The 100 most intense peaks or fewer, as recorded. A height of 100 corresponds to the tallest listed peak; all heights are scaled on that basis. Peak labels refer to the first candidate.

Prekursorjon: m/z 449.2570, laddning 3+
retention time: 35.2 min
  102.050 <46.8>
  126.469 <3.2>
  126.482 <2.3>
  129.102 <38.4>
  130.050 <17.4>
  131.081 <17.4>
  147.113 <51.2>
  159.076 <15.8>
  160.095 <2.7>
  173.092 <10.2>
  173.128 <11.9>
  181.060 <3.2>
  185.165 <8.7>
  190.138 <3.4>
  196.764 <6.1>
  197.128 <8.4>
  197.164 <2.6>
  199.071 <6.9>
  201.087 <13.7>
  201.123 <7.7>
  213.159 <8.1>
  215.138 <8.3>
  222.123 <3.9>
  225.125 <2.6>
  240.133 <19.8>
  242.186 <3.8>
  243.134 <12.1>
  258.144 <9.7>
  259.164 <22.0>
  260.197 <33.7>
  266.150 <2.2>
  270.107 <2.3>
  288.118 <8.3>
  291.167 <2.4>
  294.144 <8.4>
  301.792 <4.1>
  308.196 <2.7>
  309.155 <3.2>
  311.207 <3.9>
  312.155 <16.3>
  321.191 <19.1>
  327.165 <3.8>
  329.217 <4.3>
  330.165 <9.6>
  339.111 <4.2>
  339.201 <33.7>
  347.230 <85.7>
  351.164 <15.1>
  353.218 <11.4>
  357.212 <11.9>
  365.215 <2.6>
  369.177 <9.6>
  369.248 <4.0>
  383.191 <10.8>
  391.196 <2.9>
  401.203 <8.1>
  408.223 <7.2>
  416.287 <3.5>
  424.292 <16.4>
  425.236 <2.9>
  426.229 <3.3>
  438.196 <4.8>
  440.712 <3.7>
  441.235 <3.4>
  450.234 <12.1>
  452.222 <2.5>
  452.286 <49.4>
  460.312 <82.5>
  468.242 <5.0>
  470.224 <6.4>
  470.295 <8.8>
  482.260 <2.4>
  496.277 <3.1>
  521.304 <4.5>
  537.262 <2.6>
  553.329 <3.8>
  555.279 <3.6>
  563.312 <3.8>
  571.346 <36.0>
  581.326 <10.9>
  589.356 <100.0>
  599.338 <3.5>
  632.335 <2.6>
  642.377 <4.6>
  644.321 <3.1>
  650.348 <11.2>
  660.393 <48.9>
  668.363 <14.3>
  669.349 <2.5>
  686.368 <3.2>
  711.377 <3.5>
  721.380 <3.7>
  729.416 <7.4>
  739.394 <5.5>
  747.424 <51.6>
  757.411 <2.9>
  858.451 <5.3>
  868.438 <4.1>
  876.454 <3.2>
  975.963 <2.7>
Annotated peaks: 147.113 = y1 +K | 260.197 = y2 +L | 347.230 = y3 +S | 460.312 = y4 +I | 589.356 = y5 +E | 660.393 = y6 +A | 747.424 = y7 +S | 258.144 = b2 +EK | 357.212 = b3 +V | 470.295 = b4 +L | 599.338 = b5 +E | 686.368 = b6 +S | 757.411 = b7 +A | 129.102 = y1-H2O | 242.186 = y2-H2O | 571.346 = y5-H2O | 642.377 = y6-H2O | 729.416 = y7-H2O | 365.215 = y7-H2O^2+ | 858.451 = y8-H2O | 240.133 = b2-H2O | 339.201 = b3-H2O | 452.286 = b4-H2O | 581.326 = b5-H2O | 291.167 = b5-H2O^2+ | 668.363 = b6-H2O | 669.349 = b6-NH3 | 739.394 = b7-H2O | 868.438 = b8-H2O | 329.217 = a3 | 131.081 = int. SA-CO | 159.076 = int. SA | 173.092 = int. AE-CO | 173.128 = int. IS-CO | 185.165 = int. VL-CO | 201.087 = int. AE | 201.123 = int. IS | 213.159 = int. VL | 215.138 = int. LE-CO | 225.125 = int. LE-H2O | 243.134 = int. LE | 270.107 = int. ESA-H2O | 288.118 = int. ESA | 312.155 = int. LES-H2O | 330.165 = int. LES | 401.203 = int. LESA
Interpretation: EKVLESAEISLK, almost certain
Mods: none; Elemental formula: C59H104N14O21; Calculated mass: 1344.7500 Da; Error: -0.6 ppm; Matched intensity: 71%; Bonds covered: 10 of 11; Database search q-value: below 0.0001; Source protein: NADP-dependent oxidoreductase domain-containing protein (SMACR_09251, A0A8S8ZJJ8); Position in protein: 132-143; Organism: Sordaria macrospora; Order not shown by the fragments: E1-K2

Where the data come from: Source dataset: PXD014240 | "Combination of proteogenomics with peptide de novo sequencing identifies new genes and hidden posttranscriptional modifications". Sample source (organism): Sordaria macrospora. Sample conditions: strain: R19027 (wild type); genotype: wild type; genome: PRJNA391581; material: mycelium; time: 7 days; medium: BMM liquid medium; method: trypsin digestion, pH 8. Digestion was done with trypsin.